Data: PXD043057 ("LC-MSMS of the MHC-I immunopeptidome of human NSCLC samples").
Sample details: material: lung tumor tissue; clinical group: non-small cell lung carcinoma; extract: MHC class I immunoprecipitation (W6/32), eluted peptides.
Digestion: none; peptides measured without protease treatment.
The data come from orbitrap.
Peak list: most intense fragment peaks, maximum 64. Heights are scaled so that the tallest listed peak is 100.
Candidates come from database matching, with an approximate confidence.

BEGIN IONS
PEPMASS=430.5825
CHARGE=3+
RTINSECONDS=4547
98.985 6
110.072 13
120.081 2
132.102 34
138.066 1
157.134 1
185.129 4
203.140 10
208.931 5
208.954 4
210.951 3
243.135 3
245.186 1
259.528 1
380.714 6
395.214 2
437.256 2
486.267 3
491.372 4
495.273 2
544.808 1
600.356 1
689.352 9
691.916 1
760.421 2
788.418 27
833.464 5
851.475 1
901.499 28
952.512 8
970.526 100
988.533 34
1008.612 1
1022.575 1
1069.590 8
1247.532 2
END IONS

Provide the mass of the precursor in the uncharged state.
The value is 1288.726 Da, the product of (m/z − 1.00728) and 3.

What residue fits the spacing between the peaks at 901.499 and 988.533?
The gap comes to 87.034. The residue that fits is serine (S), residue mass 87.032.

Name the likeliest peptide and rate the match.
HPRSPNVLSVAL [near certain]

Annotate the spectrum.
imm(H) 110.07 | y1 132.10 | y2-H2O 185.13 | y2 203.14 | b6 689.35 | a7 760.42 | b7 788.42 | b8 901.50 | b9-H2O 970.53 | b9 988.53 | b10-H2O 1069.59

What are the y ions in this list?
y1 and y2.

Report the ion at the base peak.
The ion b9-H2O accounts for m/z 970.526: the first 9 residues (HPRSPNVLS), charge 1+ after loss of water.

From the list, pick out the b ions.
b6, b7, b8 and b9.